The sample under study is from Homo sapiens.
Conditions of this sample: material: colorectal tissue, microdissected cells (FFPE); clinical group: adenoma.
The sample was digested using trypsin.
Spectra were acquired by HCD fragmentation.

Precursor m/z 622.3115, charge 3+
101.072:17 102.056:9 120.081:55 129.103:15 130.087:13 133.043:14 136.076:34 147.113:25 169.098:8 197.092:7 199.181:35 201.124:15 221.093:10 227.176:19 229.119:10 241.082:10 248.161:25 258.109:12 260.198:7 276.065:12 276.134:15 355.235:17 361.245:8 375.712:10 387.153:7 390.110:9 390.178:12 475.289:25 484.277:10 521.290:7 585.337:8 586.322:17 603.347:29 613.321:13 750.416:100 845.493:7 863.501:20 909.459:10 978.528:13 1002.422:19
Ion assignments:
750.416  y6
120.081  F immonium
199.181  a2
603.347  y5
475.289  y4
147.113  y1
248.161  y2
863.501  y7
1002.422  b8
227.176  b2
586.322  y5-NH3
101.072  Q immonium
355.235  b3
276.134  int(FQ)
129.103  y1-H2O
201.124  int(DI-CO)
133.043  C(cam) immonium
978.528  y8
613.321  b5
130.087  y1-NH3
276.065  int(C[+57.0215]D)
258.109  int(QE)
390.178  int(FQN)
375.712  y6²⁺
229.119  int(DI)
484.277  b4
390.110  int(NC[+57.0215]D)
102.056  E immonium
585.337  y5-H2O
361.245  y3
387.153  int(QEE)
845.493  y7-H2O
Peptide matches:
1. LLQEENC[+57.0215]DIFQNLTK (0.99)
Error: +4.8 ppm
Explained intensity: 87%
Protein match: 3',5'-cyclic-AMP phosphodiesterase 4D (PDE4D, Q08499)
Residues: 542-556